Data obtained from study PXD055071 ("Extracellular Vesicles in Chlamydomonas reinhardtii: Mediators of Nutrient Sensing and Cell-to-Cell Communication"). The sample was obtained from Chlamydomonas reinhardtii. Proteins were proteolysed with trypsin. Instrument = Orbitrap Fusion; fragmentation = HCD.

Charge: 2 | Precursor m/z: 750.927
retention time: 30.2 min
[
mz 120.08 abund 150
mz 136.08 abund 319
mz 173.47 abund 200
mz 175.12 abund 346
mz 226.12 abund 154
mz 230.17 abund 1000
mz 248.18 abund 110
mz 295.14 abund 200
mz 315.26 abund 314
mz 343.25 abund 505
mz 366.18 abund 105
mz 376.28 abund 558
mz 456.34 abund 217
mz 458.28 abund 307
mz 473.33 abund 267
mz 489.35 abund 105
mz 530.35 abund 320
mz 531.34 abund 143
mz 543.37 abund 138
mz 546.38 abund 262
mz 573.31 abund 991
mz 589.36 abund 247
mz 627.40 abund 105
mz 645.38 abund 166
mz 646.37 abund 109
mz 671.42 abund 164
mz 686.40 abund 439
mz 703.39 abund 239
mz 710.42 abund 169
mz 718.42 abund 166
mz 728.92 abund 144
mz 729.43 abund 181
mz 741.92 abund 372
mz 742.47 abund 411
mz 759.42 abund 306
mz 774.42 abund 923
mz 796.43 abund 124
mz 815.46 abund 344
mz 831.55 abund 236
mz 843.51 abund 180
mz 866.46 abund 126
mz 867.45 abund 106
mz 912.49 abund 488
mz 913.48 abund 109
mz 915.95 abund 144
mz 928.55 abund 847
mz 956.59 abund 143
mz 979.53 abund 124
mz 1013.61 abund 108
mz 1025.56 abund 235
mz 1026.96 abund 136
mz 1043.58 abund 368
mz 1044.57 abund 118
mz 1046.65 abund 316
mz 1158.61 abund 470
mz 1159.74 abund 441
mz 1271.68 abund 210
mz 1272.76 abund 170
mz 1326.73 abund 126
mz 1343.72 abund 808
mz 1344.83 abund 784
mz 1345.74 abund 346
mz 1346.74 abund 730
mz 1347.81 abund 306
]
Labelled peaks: {"y1": 175.12, "tag ion": 230.17, "a1": 315.26, "b1": 343.25, "b2": 458.28, "b3": 573.31, "y5": 589.36, "b4": 686.40, "y6": 718.42, "prec-H2O++": 741.92, "y7": 815.46, "b6": 912.49, "y8": 928.55, "b7": 1025.56, "y9": 1043.58, "y10": 1158.61, "b10": 1326.73}
Proposed peptides:
  (+229.16)-IN(+0.98)DLPELSTLR, 99%
Mods: a TMT 6/10/11-plex tag on the N-terminus and deamidation on N2; Formula: C63[13C]4H114N15[15N]O22; Share of listed intensity explained: 39%; Cleavages seen: 8 of 10; From protein: IST1-like protein (CHLRE_10g435400v5, A0A2K3DA55); Species: Chlamydomonas reinhardtii; Order not fixed by the main ion series: S8-L10